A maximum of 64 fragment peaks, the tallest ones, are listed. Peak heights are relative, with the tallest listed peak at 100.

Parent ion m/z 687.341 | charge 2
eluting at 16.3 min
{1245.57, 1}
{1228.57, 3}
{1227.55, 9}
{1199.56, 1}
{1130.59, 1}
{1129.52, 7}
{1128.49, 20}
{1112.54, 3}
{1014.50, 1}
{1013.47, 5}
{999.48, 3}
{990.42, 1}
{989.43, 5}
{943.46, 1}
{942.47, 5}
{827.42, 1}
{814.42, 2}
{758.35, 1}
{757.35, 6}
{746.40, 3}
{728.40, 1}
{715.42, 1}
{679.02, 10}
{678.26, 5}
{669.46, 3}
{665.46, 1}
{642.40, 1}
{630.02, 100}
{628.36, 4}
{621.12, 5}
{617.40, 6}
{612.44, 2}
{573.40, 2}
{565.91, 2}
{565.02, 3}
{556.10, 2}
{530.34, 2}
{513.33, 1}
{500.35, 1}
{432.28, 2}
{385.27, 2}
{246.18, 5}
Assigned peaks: 246.18 y2; 432.28 y4; 617.40 y6; 746.40 y7; 989.43 y10; 573.40 y11²⁺; 630.02 y12²⁺; 385.27 b3; 628.36 b6; 757.35 b7; 814.42 b8; 942.47 b9; 999.48 b10; 1128.49 b11; 1227.55 b12; 728.40 y7-H2O; 678.26 precursor-H2O²⁺; 758.35 b7+i; 943.46 b9+i; 990.42 y10+i; 1129.52 b11+i; 1228.57 b12+i
Candidate: DLRGGEEGQGEVK
Assignment confidence: very strong
PTMs: none
Elemental formula: C55H92N18O23
Backbone bonds with an ion: 10 of 12
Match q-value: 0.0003
Residues whose order the peaks leave open: G4-E6

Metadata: Spectra from Orbitrap Fusion ETD, fragmentation method CID. Low-resolution MS/MS; allow 0.5 m/z on fragment masses. These are synthetic peptides, not a digest.